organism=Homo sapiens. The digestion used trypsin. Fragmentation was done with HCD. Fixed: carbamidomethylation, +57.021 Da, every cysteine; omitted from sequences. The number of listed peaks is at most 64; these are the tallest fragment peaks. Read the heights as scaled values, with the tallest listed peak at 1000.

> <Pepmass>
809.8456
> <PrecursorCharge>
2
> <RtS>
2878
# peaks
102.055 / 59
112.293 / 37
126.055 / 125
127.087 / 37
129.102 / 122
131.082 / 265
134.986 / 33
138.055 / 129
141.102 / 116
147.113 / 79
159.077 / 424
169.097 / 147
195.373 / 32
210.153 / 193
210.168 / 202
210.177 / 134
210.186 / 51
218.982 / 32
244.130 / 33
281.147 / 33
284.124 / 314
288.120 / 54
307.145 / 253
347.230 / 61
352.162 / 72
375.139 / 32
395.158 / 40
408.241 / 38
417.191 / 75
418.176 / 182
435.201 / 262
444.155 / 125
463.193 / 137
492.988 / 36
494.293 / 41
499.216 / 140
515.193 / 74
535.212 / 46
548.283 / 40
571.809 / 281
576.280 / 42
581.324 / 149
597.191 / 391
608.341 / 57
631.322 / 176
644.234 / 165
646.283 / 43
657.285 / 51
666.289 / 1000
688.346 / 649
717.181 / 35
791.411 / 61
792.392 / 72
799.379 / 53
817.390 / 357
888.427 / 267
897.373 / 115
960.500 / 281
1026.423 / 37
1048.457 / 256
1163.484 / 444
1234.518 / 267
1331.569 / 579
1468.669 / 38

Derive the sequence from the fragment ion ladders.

In neutral form, the 2+ precursor at m/z 809.8456 has a mass of 1617.677 Da.

Reading the y ions from the C-terminus, with water plus a proton (19.018) as the start:
y1 147.113: +128.095 = K
y2 307.145: +160.032 = C(+57.02)
y3 435.201: +128.056 = Q
y5 631.322: +196.121 = possibly P + V (order not shown)
y6 688.346: +57.024 = G
y7 817.390: +129.044 = E
y8 888.427: +71.037 = A
y9 1048.457: +160.030 = C(+57.02)
y10 1163.484: +115.027 = D
y11 1234.518: +71.034 = A
y12 1331.569: +97.051 = P
End of the y ladder to MH+: 287.11 = possibly T + W (order not shown)

From a start of one proton (1.007), the b ions read from the N-terminal end:
b2 159.077: +158.070 = possibly A + S, or G + T (order not shown)
b3 288.120: +129.043 = E

So far the sequence reads (158.070 Da)EPADCAEG(196.121 Da)QCK, with masses in place of the unread parts.

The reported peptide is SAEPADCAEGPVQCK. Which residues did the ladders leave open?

158.070: SA, 158.069 by calculation
196.121: PV, 196.121 by calculation
The peptide's calculated mass is 1617.676 Da.

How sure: firm
Labelled peaks: 102.06 E immonium | 129.10 y1-H2O | 131.08 a2 | 141.10 internal PA-CO | 147.11 y1 | 159.08 b2 | 169.10 internal PA | 284.12 internal PAD | 288.12 b3 | 307.15 y2 | 417.19 y3-H2O | 418.18 y3-NH3 | 435.20 y3 | 444.16 internal PADC | 515.19 internal PADCA | 631.32 y5 | 644.23 internal PADCAE | 657.29 y12-H2O^2 | 666.29 y12^2 | 688.35 y6 | 799.38 y7-H2O | 817.39 y7 | 888.43 y8 | 1048.46 y9 | 1163.48 y10 | 1234.52 y11 | 1331.57 y12